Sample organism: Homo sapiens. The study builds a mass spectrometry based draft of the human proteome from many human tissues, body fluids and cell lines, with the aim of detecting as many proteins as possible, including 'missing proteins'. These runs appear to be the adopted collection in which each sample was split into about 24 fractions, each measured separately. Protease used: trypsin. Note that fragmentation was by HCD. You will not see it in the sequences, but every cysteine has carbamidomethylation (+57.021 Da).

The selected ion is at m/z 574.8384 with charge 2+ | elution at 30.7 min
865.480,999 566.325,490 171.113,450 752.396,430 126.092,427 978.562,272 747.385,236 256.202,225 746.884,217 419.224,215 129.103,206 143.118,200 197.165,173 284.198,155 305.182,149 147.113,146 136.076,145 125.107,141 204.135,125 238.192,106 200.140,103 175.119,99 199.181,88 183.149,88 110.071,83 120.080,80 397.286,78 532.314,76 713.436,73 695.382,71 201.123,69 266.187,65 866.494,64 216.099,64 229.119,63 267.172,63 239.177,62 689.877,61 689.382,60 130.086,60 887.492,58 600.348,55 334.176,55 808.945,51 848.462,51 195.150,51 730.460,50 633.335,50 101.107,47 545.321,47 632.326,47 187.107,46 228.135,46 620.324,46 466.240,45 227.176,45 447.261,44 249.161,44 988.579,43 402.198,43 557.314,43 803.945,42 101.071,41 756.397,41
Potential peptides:
#1 [+42.0106]-KILGYINTGK (0.99)
Modified residues: acetylation on the N-terminus | Molecular formula: C53H89N13O15 | Precursor error: +1.9 ppm | Bond coverage: 9 of 9 | Protein: Aldehyde dehydrogenase, mitochondrial (ALDH2, P05091) | Location: 369-378 | Taxon: Homo sapiens | Precursor neutral mass: 1147.662 Da | Residues whose order the peaks leave open: none
Marked peaks: 147.113: y1; 204.135: y2; 305.182: y3; 419.224: y4; 532.314: y5; 695.382: y6; 752.396: y7; 865.480: y8; 978.562: y9; 171.113: b1; 284.198: b2; 397.286: b3; 730.460: b6; 129.103: y1-H2O; 130.086: y1-NH3; 187.107: y2-NH3; 402.198: y4-NH3; 848.462: y8-NH3; 266.187: b2-H2O; 267.172: b2-NH3; 600.348: b5-NH3; 143.118: a1; 256.202: a2; 566.325: p-NH3^2; 199.181: internal-IL-CO; 200.140: internal-IN-CO; 216.099: internal-NT; 227.176: internal-IL; 228.135: internal-IN; 334.176: internal-LGY; 447.261: internal-ILGY; 101.107: imm. K; 136.076: imm. Y